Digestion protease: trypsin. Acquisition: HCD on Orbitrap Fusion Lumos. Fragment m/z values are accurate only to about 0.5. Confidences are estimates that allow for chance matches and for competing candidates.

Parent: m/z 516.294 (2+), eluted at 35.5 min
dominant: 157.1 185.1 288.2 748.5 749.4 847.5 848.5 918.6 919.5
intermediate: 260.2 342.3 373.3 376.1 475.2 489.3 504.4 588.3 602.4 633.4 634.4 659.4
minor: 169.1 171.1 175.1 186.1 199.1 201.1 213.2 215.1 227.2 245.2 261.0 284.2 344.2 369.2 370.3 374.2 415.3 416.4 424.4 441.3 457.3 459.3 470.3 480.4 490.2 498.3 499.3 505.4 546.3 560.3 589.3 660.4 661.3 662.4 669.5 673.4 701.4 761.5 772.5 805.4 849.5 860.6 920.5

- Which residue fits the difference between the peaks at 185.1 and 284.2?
  For a gap of 99.1, the match is valine (V), with residue mass 99.1.

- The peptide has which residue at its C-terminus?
  Lysine (K).

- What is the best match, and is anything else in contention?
    IAVDEMLLK, 0.99

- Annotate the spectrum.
  157.1 a2+, 185.1 b2+, 260.2 y2+, 284.2 b3+, 373.3 y3+, 504.4 y4+, 505.4 y4+ isotope, 633.4 y5+, 634.4 y5+ isotope, 659.4 b6+, 660.4 b6+ isotope, 748.5 y6+, 749.4 y6+ isotope, 772.5 b7+, 847.5 y7+, 848.5 y7+ isotope, 918.6 y8+, 919.5 y8+ isotope

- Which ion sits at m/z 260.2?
  The ion y2+ accounts for m/z 260.2: the last 2 residues (LK), charge 1+.

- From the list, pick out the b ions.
  b2, b3, b6 and b7.